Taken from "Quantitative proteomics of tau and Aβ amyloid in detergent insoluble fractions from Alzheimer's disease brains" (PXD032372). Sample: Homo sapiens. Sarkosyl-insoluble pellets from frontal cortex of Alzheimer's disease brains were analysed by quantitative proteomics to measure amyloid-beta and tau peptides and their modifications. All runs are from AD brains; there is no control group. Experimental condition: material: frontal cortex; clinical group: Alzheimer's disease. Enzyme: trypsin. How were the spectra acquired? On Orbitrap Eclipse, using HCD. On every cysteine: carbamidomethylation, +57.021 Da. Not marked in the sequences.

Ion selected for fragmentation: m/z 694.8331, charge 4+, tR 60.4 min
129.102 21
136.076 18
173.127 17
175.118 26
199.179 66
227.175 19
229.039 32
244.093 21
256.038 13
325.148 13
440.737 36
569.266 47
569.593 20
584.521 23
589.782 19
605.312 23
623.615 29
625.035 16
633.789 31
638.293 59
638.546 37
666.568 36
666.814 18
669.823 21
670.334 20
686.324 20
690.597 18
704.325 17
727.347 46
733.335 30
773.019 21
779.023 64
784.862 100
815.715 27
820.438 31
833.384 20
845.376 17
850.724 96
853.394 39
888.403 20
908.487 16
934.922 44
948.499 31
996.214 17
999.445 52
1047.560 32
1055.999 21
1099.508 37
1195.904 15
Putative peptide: LLSQHSIEYHDDELSELRGESYR
Confidence: firm
Calculated mass: 2775.3100 Da
Precursor mass error: -2.4 ppm
Matched intensity: 64%
Cleavages seen: 14 of 22
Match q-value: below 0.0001
Taxon: Homo sapiens
What each peak is: {"136.08": "Imm-Y", "175.12": "y1", "199.18": "a2", "227.18": "b2", "440.74": "y7++", "569.27": "y14+++", "605.31": "y10++", "623.62": "y15+++", "638.29": "y21++++", "638.55": "y21++++ isotope", "669.82": "y11++", "704.33": "y17+++", "727.35": "y12++", "733.34": "y18+++", "779.02": "y19+++", "784.86": "y13++", "850.72": "y21+++", "853.39": "y14++", "888.40": "y22+++", "908.49": "b8", "934.92": "y15++", "999.45": "y16++", "1056.00": "y17++", "1099.51": "y18++"}